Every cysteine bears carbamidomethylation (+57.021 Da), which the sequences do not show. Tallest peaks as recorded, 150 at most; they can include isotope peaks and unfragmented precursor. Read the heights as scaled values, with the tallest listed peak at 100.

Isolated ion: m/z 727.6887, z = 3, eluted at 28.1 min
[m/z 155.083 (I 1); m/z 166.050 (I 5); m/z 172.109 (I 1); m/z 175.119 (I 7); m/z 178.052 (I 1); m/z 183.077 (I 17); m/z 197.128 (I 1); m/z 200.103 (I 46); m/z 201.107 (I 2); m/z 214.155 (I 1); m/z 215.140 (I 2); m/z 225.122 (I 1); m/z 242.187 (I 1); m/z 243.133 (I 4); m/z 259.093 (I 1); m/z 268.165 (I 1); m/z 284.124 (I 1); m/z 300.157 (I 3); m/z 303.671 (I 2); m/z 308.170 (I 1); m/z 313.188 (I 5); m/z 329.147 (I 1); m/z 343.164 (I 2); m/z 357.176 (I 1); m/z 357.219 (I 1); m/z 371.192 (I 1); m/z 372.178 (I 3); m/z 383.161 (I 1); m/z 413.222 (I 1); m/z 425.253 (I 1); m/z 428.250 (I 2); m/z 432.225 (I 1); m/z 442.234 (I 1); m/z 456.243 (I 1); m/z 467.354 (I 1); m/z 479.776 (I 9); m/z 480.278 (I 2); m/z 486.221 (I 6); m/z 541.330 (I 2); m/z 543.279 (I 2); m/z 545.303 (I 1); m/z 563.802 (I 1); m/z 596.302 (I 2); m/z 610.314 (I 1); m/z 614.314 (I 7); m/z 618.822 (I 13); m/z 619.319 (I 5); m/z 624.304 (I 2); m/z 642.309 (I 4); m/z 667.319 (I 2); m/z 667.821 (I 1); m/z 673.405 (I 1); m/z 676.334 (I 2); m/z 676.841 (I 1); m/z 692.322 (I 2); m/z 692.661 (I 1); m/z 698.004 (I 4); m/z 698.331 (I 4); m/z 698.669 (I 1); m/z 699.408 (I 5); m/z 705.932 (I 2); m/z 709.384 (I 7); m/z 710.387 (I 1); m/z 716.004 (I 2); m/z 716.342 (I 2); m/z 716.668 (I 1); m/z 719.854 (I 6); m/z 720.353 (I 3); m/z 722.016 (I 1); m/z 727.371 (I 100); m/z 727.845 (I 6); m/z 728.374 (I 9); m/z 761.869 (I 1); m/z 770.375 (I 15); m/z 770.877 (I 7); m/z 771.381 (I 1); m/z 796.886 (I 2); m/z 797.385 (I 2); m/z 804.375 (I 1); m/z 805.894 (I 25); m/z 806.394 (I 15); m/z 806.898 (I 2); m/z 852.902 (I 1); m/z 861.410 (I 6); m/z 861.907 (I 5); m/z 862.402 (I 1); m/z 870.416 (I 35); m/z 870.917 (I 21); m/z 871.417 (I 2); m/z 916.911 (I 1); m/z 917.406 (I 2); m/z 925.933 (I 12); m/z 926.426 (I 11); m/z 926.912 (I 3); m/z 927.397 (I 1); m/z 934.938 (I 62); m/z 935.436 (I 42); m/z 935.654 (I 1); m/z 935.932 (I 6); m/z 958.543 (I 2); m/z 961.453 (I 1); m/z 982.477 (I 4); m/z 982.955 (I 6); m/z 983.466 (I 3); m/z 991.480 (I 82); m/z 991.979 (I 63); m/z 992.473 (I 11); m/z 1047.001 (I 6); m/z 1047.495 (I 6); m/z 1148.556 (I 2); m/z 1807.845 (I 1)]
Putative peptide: AQIEEATSDYDREKLQER, 99%
Precursor mass error: +4.5 ppm | Backbone bonds with an ion: 13 of 17 | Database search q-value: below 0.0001 | Order not fixed by the main ion series: A1-Q2, Y10-D11, R12-E13, Q16-E17
Marked peaks:
a2 172.109
y1 175.119
b2-NH3 183.077
b2 200.103
b2 iso1 201.107
IE-CO internal 215.140
IE-H2O internal 225.122
KL internal 242.187
IE internal 243.133
EE internal 259.093
b3 313.188
QIE internal 371.192
IEE internal 372.178
y3 432.225
b4 442.234
y7^2 479.776
y7^2 iso1 480.278
y4 545.303
y9-NH3^2 610.314
a6 614.314
y9^2 618.822
y9^2 iso1 619.319
b6-H2O 624.304
b6 642.309
y5 673.405
y10^2 676.334
y10^2 iso1 676.841
y11^2 719.854
y11^2 iso1 720.353
prec-NH3^3 722.016
y12-NH3^2 761.869
y12^2 770.375
y12^2 iso1 770.877
y12^2 iso2 771.381
y13-H2O^2 796.886
y13-NH3^2 797.385
y13^2 805.894
y13^2 iso1 806.394
y13^2 iso2 806.898
y14-H2O^2 861.410
y14-H2O^2 iso1 861.907
y14-H2O^2 iso2 862.402
y14^2 870.416
y14^2 iso1 870.917
y14^2 iso2 871.417
y15-H2O^2 925.933
y15^2 934.938
y15^2 iso1 935.436
y15^2 iso2 935.932
y7 958.543
y16-H2O^2 982.477
y16^2 991.480
y16^2 iso1 991.979
y16^2 iso2 992.473
y17-NH3^2 1047.001
y17-NH3^2 iso1 1047.495

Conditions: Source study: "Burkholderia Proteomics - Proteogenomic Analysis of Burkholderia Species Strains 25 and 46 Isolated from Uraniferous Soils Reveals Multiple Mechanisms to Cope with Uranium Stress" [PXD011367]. Sample from Burkholderia sp. H5.7(2011). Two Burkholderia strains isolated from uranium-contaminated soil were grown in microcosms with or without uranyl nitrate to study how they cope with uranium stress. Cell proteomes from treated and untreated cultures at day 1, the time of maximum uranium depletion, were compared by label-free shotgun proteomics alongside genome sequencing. Conditions of this sample: strain: SRS-46; genome: SAMN08567954; material: cells; treatment: uranyl nitrate; dose: 1000 µM uranium; time: 1 day; medium: 4 M medium with 0.04% yeast extract. Protein digestion was performed with trypsin. Source instrument: Q Exactive.